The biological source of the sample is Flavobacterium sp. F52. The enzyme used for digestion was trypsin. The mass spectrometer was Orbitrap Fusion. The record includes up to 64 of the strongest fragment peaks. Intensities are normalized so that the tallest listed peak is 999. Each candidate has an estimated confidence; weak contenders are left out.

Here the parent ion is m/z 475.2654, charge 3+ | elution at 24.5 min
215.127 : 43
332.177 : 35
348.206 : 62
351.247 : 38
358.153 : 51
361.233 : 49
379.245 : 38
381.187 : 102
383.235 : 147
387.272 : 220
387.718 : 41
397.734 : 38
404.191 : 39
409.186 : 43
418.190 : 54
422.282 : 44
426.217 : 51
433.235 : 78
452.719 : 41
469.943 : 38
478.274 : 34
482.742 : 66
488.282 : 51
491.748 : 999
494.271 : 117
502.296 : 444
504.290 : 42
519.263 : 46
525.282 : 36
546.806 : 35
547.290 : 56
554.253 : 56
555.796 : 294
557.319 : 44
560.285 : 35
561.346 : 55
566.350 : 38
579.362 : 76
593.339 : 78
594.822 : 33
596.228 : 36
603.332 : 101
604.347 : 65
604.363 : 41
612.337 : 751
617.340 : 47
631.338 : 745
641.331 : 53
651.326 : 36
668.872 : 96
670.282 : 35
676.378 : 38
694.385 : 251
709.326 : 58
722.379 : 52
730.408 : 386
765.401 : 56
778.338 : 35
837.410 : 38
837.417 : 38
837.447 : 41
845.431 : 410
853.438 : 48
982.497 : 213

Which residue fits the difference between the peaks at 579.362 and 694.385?
The residue matching the gap of 115.023 is aspartate (D), residue mass 115.027.

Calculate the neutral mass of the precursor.
Neutral mass: 1422.774 Da; formula: (m/z − 1.00728) × 3.

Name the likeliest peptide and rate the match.
SILKHDVEDLVR
Certainty: 0.99

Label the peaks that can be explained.
379.245	internal-LKH
381.187	internal-KHD
387.272	y3
482.742	y8-H2O^2
491.748	y8^2
494.271	internal-LKHD
502.296	y4
519.263	b9^2
555.796	y9^2
561.346	b5-H2O
579.362	b5
603.332	y10-H2O^2
612.337	y10^2
631.338	y5
676.378	b6-H2O
694.385	b6
730.408	y6
845.431	y7
982.497	y8